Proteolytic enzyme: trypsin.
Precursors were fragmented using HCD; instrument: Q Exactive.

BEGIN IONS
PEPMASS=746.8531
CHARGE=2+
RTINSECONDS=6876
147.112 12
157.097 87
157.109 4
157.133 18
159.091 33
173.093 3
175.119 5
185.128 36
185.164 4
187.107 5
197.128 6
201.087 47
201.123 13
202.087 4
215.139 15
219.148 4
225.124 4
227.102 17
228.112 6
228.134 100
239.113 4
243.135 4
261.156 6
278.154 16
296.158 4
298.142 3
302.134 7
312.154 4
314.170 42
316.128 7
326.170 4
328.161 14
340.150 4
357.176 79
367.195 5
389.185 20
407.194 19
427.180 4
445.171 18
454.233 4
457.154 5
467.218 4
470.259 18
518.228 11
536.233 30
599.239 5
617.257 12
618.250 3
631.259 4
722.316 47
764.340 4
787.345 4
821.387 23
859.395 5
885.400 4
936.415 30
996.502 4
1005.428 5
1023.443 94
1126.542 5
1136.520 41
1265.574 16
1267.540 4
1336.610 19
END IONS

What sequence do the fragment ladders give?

Since the precursor at m/z 746.8531 has charge 2+, its neutral mass is 1491.692 Da.

y series, reading in from the C-terminus, initial value water plus a proton (19.018):
y1 147.112: +128.094 = K
y2 278.154: +131.042 = M
y3 407.194: +129.040 = E
y4 536.233: +129.039 = E
y5 722.316: +186.083 = W
y6 821.387: +99.071 = V
y7 936.415: +115.028 = D
y8 1023.443: +87.028 = S
y9 1136.520: +113.077 = L/I
y10 1265.574: +129.054 = E
y11 1336.610: +71.036 = A
Interval from the last y ion to the full peptide (MH+): 156.09 = possibly R, or G + V (order not shown)

For the b series, read from the N-terminus and start from a proton (1.007):
b ion 157.097: +156.090 = possibly R, or G + V (order not shown)
b ion 228.134: +71.037 = A
b ion 357.176: +129.042 = E
b ion 470.259: +113.083 = L/I

Partial sequence: [156.090]AELSDVWEEMK. L is written for L/I.

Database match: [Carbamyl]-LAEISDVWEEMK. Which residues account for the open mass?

156.090: [Carbamyl]-L, 156.090 by calculation
The whole peptide comes to 1491.692 Da, against 1491.692 measured.

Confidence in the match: 0.90
Peaks accounted for: y1 at 147.112, b1 at 157.097, W immonium at 159.091, int(AE-CO) at 173.093, int(AE) at 201.087, int(IS) at 201.123, int(AE) iso1 at 202.087, int(EI-CO) at 215.139, int(EI-H2O) at 225.124, b2 at 228.134, int(EI) at 243.135, y2 at 278.154, int(AEI-H2O) at 296.158, int(SDV) at 302.134, int(AEI) at 314.170, int(WE) at 316.128, b3 at 357.176, y3-H2O at 389.185, y3 at 407.194, int(WEE) at 445.171, b4 at 470.259, y4-H2O at 518.228, y4 at 536.233, y5 at 722.316, y6 at 821.387, y7 at 936.415, y8-H2O at 1005.428, y8 at 1023.443, y9 at 1136.520, y10 at 1265.574, y11 at 1336.610